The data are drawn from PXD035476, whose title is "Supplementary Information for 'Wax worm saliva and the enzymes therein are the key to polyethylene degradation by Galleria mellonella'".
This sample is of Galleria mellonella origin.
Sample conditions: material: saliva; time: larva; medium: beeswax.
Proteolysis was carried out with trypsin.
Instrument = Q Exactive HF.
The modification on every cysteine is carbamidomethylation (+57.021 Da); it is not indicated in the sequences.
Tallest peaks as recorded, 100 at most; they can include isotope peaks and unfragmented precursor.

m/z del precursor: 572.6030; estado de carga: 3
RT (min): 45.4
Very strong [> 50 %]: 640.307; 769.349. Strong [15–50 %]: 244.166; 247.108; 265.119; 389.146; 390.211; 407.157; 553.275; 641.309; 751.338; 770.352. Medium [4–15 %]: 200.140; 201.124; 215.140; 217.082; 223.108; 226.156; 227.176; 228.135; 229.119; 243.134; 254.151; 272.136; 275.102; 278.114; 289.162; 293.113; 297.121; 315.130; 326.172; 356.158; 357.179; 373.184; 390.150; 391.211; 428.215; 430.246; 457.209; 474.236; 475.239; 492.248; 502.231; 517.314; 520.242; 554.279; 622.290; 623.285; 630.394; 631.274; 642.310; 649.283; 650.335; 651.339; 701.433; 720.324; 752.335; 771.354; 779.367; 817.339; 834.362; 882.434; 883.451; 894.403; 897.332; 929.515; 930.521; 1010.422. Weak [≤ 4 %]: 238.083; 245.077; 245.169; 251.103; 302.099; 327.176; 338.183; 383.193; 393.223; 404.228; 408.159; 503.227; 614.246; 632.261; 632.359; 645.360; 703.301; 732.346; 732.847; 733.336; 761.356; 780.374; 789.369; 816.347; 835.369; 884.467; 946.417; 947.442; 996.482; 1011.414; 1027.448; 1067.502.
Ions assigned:
- 640.307: y5
- 769.349: y6
- 641.309: y5 13C
- 389.146: b3-H2O
- 770.352: y6 13C
- 390.211: y3
- 553.275: y4
- 751.338: y6-H2O
- 407.157: b3
- 265.119: a2
- 200.140: NI-CO internal
- 752.335: y6-H2O 13C
- 502.231: b4-H2O
- 554.279: y4 13C
- 275.102: b2-H2O
- 223.108: SY-CO internal
- 882.434: y7
- 289.162: y2
- 228.135: NI internal
- 834.362: b7
- 243.134: IE internal
- 215.140: IE-CO internal
- 272.136: y2-NH3
- 520.242: b4
- 373.184: y3-NH3
- 771.354: y6 13C2
- 642.310: y5 13C2
- 390.150: b3-H2O 13C
- 623.285: y5-NH3
- 428.215: NIEA internal
- 649.283: b5
- 357.179: NIE internal
- 622.290: y5-H2O
- 720.324: b6
- 391.211: y3 13C
- 817.339: b7-NH3
- 297.121: EAN-H2O internal
- 631.274: b5-H2O
- 293.113: b2
- 315.130: EAN internal
- 492.248: a4
- 217.082: ES internal
- 278.114: YN internal
- 835.369: b7 13C
- 947.442: b8
- 703.301: b6-NH3
- 408.159: b3 13C
- 251.103: SY internal
- 632.261: b5-NH3
- 996.482: y8
- 816.347: b7-H2O
First choice: EYNIEANIESYTNR
Conf.: almost certain
Molecular formula: C73H110N20O28; Monoisotopic mass: 1714.7798 Da; Explained intensity: 69%; Backbone bonds with an ion: 11 of 13; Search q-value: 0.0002; Protein match: Hexamerin S (HexS, A0A3G1T1T9); Residues: 63-76; Taxon: Galleria mellonella
Probably mixed in: LSHHM[Oxidation]CDLKPLDLDGTLDEGYWPK [z=5] - b2 201.124, y2 244.166, b3 338.183, y3 430.246, b4 475.239, y5 650.335, y7 894.403, b7 897.332, b8 1010.422